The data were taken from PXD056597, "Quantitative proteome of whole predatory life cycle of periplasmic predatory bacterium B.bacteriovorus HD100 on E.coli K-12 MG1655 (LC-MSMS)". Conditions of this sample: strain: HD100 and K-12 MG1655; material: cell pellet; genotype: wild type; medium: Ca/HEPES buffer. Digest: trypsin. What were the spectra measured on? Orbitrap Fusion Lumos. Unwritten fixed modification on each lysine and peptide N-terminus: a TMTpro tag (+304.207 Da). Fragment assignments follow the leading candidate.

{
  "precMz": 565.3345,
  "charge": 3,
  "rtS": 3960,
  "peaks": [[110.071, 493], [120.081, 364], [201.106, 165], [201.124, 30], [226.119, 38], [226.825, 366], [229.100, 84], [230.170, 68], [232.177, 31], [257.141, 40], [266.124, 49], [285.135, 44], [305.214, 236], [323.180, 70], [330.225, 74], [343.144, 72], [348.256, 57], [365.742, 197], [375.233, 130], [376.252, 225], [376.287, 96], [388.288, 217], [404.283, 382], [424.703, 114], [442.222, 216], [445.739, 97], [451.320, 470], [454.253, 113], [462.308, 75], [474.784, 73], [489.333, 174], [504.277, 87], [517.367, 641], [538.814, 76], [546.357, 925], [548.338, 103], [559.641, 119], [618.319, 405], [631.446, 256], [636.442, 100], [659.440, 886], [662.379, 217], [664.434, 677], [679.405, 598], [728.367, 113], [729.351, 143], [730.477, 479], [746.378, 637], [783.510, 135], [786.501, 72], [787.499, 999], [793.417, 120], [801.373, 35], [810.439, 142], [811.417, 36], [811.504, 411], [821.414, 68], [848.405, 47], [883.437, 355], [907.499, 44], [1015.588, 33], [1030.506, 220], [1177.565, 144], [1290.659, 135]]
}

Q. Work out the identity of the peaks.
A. 226.119: int AGP, 305.214: tag ion, 343.144: int PMN, 348.256: a1, 376.252: b1, 445.739: y5-NH3²⁺, 451.320: y1, 454.253: y5²⁺, 489.333: b2, 546.357: b3, 548.338: y2-NH3, 631.446: a4, 659.440: b4, 662.379: y3-NH3, 679.405: y3, 730.477: b5, 787.499: b6, 793.417: y4-NH3, 810.439: y4, 907.499: y5, 1015.588: b8

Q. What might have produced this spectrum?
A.
1. ALGLAGPMNNK: almost certain
Looks chimeric with: VLFFHQNETVR (3+, m/z 565.32): 375.233: y3, 504.277: y4, 517.367: b2, 618.319: y5, 664.434: b3, 746.378: y6, 811.504: b4, 883.437: y7, 1030.506: y8, 1290.659: y10